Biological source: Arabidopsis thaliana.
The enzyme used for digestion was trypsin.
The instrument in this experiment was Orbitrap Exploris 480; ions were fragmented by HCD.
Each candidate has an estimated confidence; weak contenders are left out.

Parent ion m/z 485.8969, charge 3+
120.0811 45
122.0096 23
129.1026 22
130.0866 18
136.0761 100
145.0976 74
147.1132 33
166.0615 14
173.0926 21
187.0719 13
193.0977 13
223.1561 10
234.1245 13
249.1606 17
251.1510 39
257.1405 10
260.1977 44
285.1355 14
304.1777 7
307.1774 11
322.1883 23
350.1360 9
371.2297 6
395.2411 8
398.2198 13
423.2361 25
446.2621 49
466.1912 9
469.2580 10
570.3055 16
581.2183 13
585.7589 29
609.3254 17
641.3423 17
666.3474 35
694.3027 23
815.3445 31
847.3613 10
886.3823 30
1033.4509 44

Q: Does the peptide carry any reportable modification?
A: Yes, it has methylthio (MMTS) blocking on C7.

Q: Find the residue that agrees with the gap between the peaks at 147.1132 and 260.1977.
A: The gap comes to 113.0845. The residue that fits is leucine or isoleucine (L/I), residue mass 113.0841.

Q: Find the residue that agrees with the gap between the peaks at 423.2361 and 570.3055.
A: A difference of 147.0694 is observed; it matches phenylalanine (F), residue mass 147.0684.

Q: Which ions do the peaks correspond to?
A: 147.1132 y1 +K, 260.1977 y2 +L, 446.2621 y4 +GE, 609.3254 y5 +Y, 666.3474 y6 +G, 815.3445 y7 +C[+45.9877], 886.3823 y8 +A, 1033.4509 y9 +F, 585.7589 y10++ +H, 173.0926 b2 +TA, 423.2361 b4 +LH, 570.3055 b5 +F, 641.3423 b6 +A, 847.3613 b8 +C[+45.9877]G, 129.1026 y1-H2O, 130.0866 y1-NH3, 371.2297 y3-H2O, 145.0976 a2, 395.2411 a4, 187.0719 int. GE, 223.1561 int. LH-CO, 251.1510 int. LH, 257.1405 int. HF-CO, 285.1355 int. HF, 322.1883 int. ALH, 350.1360 int. YGE, 398.2198 int. LHF, 469.2580 int. ALHF, 120.0811 imm F, 136.0761 imm Y

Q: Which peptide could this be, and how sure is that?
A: TALHFAC[+45.9877]GYGELK (99%)

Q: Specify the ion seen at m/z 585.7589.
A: m/z 585.7589 is identified as y10++, representing the last 10 residues (HFACGYGELK), charge 2+.

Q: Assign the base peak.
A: m/z 136.0761 corresponds to imm Y, i.e. the immonium ion of tyrosine.

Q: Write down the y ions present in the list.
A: y1, y2, y4, y5, y6, y7, y8, y9 and y10.